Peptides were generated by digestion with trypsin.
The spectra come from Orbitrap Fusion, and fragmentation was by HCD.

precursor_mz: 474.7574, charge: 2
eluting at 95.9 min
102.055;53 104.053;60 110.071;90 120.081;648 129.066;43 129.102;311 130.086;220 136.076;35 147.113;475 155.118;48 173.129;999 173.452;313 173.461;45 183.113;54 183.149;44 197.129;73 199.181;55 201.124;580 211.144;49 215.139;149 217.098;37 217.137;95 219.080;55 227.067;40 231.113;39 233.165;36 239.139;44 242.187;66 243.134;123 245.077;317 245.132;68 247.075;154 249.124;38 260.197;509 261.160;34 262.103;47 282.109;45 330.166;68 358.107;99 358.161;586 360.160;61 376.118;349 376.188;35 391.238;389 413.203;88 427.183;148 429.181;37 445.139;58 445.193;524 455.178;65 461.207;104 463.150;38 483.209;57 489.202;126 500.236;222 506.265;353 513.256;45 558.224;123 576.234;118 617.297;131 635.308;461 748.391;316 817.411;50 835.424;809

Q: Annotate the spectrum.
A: y1 +K = 147.113, y2 +L = 260.197, y3 +M = 391.238, y4 +D = 506.265, y5 +E = 635.308, y6 +I = 748.391, y7 +S = 835.424, b2 +IS = 201.124, y1-H2O = 129.102, y1-NH3 = 130.086, y2-H2O = 242.187, y5-H2O = 617.297, y7-H2O = 817.411, b2-H2O = 183.113, a2 = 173.129, int IE-CO = 215.139, int ML-CO = 217.137, int DM-CO = 219.080, int ED-H2O = 227.067, int IE = 243.134, int ED = 245.077, int ML = 245.132, int DM = 247.075, int SIE = 330.166, int EDM-H2O = 358.107, int IED = 358.161, int DML = 360.160, int EDM = 376.118, int SIED = 445.193, int IEDM = 489.202, imm. E = 102.055, imm. M = 104.053

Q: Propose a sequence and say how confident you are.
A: ISIEDMLK, near certain, 99%

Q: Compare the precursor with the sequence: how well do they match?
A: Theoretical m/z 474.7572; mass error +0.5 ppm.

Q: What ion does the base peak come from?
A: m/z 173.129 is due to a2, that is, the first 2 residues (IS), charge 1+, minus CO.

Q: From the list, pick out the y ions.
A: y1, y2, y3, y4, y5, y6 and y7.

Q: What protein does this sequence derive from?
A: Segregation and condensation protein B (scpB, D5RDX4), residues 29 to 36.